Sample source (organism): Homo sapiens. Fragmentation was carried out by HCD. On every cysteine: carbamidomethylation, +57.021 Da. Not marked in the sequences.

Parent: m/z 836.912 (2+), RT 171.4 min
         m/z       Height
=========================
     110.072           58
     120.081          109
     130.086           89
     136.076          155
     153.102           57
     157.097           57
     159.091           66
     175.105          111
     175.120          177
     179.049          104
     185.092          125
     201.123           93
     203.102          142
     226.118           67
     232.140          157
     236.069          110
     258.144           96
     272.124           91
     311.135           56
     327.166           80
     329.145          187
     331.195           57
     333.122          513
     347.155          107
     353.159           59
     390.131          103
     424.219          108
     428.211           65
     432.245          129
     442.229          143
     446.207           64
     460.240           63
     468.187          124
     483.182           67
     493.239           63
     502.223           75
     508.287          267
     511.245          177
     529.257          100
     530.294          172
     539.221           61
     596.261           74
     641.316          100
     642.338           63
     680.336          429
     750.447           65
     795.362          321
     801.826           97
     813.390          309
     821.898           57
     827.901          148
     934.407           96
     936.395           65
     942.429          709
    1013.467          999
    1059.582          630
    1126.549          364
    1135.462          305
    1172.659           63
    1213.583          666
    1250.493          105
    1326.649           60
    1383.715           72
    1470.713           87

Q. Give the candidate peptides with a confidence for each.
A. TTSGLSLAFDGDSFVR
Probability: 99%

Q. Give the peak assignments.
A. immonium F at 120.08 | a(2) at 175.11 | y(1) at 175.12 | b(2)-H2O at 185.09 | internal LS at 201.12 | b(2) at 203.10 | internal SGL at 258.14 | b(3)-H2O at 272.12 | b(4)-H2O at 329.15 | b(4) at 347.16 | a(5) at 432.25 | b(5)-H2O at 442.23 | b(5) at 460.24 | y(4) at 508.29 | b(6)-H2O at 529.26 | b(7)-H2O at 642.34 | y(6) at 680.34 | y(7) at 795.36 | p-H2O²⁺ at 827.90 | y(8) at 942.43 | y(9) at 1013.47 | y(10) at 1126.55 | y(11) at 1213.58 | y(14) at 1470.71

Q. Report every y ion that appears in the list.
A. y1, y4, y6, y7, y8, y9, y10, y11 and y14.

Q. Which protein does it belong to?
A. IgGFc-binding protein (FCGBP, Q9Y6R7), residues 2181 to 2196.

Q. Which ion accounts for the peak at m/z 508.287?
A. That's y(4) at m/z 508.287, in other words the last 4 residues (SFVR), charge 1+.

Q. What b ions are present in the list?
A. b2, b4 and b5.